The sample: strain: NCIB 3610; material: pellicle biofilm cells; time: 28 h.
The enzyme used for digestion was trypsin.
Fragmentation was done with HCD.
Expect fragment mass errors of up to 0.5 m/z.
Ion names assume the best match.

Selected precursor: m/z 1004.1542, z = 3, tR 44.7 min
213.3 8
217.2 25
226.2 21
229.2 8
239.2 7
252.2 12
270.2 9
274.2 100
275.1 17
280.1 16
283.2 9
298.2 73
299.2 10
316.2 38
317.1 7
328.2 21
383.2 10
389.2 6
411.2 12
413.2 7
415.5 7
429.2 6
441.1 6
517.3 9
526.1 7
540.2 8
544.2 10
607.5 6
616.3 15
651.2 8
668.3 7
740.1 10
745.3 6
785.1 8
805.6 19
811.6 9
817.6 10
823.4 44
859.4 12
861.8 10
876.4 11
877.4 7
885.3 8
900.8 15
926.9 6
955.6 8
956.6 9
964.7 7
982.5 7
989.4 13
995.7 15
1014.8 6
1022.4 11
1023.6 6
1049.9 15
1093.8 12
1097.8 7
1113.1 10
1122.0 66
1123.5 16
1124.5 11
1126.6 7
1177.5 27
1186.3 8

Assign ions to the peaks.
274.2 y2+ +VR, 389.2 y3+ +D, 517.3 y4+ +Q, 616.3 y5+ +V, 745.3 y6+ +E, 859.4 y7+ +N, 1022.4 y8+ +Y, 1123.5 y9+ +T, 900.8 y15++, 964.7 y16++ +Q, 1049.9 y18++ +AV, 1122.0 y20++ +GS, 823.4 y22+++ +PQ, 217.2 b2+ +ES, 316.2 b3+ +V, 429.2 b4+ +L, 544.2 b5+ +D, 298.2 b3-H2O+, 411.2 b4-H2O+, 526.1 b5-H2O+, 1023.6 y8+ iso1, 1124.5 y9+ iso1

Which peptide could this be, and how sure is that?
#1 ESVLDPQGSAVQHALHSMTYNEVQDVR (prob. 0.99)

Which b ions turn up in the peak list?
b2, b3, b4 and b5.

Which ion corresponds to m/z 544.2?
Peak m/z 544.2 -> b5+: the first 5 residues (ESVLD), charge 1+.